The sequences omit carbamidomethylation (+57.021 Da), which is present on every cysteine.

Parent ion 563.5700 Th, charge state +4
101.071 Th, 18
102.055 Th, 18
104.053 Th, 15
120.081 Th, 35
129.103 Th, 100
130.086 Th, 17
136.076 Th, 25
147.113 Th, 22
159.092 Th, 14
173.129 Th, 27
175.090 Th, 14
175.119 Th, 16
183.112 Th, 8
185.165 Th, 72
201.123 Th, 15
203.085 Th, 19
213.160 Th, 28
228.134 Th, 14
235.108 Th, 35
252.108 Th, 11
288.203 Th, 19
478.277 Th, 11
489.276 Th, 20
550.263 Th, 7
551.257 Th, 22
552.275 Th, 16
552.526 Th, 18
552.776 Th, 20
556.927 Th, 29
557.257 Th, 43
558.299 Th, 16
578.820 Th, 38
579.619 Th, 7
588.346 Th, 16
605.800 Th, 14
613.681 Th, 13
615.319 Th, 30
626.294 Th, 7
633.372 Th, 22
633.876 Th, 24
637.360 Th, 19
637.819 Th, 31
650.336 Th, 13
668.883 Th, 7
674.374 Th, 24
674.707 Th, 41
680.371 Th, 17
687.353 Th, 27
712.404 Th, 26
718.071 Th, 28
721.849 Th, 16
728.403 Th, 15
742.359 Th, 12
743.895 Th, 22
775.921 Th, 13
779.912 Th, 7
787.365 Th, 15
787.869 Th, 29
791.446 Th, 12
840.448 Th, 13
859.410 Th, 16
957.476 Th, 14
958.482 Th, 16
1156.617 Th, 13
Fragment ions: 147.113 is y1 +K, 489.276 is y4 +DRA, 588.346 is y5 +V, 1156.617 is y10, 578.820 is y10 2+, 791.446 is y14 2+, 613.681 is y16 3+ +KE, 637.360 is y17 3+ +A, 680.371 is y18 3+ +E, 718.071 is y19 3+ +L, 213.160 is b2 +VL, 775.921 is b14 2+, 129.103 is y1-H2O, 130.086 is y1-NH3, 201.123 is y2-NH3, 185.165 is a2, 101.071 is imm(Q), 102.055 is imm(E)
Best candidate: VLEAKELALQPKDDIVDRAK
Conf.: firm, 99%
PTMs: none
Calculated mass: 2250.2583 Da
Intensity explained: 35%
Bonds covered: 10 of 19
Taxon: Homo sapiens
Neutral mass: 2250.251 Da

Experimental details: Material from Homo sapiens was analysed. Sample details: strain: K562; material: cytoplasmic fraction; extract: total protein; method: nanoLC-MS/MS Q Exactive Plus, data-dependent. The protease here was trypsin. Note that fragmentation was by HCD.